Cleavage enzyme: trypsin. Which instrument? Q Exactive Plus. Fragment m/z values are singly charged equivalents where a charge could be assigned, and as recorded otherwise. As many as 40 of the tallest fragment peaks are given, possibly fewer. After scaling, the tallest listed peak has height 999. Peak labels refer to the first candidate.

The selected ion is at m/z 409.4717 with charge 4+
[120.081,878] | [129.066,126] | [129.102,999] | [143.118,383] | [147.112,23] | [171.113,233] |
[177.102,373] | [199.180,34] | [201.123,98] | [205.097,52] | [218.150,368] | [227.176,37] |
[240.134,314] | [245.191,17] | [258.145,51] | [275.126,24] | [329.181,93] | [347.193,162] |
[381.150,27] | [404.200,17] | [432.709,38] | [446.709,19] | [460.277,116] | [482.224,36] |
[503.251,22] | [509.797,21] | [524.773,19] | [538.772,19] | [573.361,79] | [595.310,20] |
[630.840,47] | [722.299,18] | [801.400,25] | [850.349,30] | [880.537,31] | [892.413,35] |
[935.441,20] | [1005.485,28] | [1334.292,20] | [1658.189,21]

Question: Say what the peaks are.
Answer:
218.15 y(2) +KA
347.19 y(3) +E
460.28 y(4) +L
573.36 y(5) +L
880.54 y(8) +HGL
630.84 y(11)^2+ +DQH
171.11 b(2) +VA
892.41 b(8)
446.71 b(8)^2+
201.12 y(2)-NH3
329.18 y(3)-H2O
143.12 a(2)
129.07 AG internal
177.10 GF-CO internal
199.18 LL-CO internal
205.10 GF internal
227.18 LL internal
240.13 EK-H2O internal
258.15 EK internal
275.13 HH internal
381.15 DQH internal
120.08 imm. F

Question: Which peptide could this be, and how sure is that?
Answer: VAGFDQHHGLLLEKA (confidence 0.99)

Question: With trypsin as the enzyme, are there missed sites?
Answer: 1 (after K14).

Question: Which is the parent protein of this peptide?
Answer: Putative nucleic-acid-binding protein (NVIE_020320, A0A060HI82), residues 115 to 129.

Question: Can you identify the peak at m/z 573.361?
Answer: It is y(5) at m/z 573.361: the last 5 residues (LLEKA), charge 1+.

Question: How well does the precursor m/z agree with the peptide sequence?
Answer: The expected m/z is 409.4717, making the error 0.0 ppm.